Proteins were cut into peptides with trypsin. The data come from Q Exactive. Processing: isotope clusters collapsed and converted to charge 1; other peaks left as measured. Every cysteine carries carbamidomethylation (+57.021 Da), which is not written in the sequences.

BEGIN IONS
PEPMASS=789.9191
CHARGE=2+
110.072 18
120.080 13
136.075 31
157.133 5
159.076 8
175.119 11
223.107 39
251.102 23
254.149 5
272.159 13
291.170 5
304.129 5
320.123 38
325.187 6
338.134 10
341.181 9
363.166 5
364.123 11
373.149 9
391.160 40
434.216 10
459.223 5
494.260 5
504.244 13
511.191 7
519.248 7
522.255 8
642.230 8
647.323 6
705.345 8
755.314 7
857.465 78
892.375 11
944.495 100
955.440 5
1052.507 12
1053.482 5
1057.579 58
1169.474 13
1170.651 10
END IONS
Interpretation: SYSALLSPINVGAMR
Posterior probability: 0.99
Other candidates: none in contention
Formula: C69H115N19O21S | Intensity explained: 75% | Cleavages seen: 9 of 14 | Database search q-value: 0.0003 | Measured neutral mass: 1577.824 Da | Order not fixed by the main ion series: S1-Y2, P8-I9, N10-V11, G12-M14
What each peak is: 944.495 -> y9 | 857.465 -> y8 | 1057.579 -> y10 | 391.160 -> b4-H2O | 223.107 -> a2 | 320.123 -> b3-H2O | 136.075 -> imm. Y | 251.102 -> b2 | 272.159 -> int(SAL) | 504.244 -> b5-H2O | 175.119 -> y1 | 434.216 -> y4 | 338.134 -> b3 | 1170.651 -> y11 | 159.076 -> int(SA) | 522.255 -> b5 | 647.323 -> y6 | 325.187 -> int(PIN) | 254.149 -> int(SAL-H2O) | 494.260 -> a5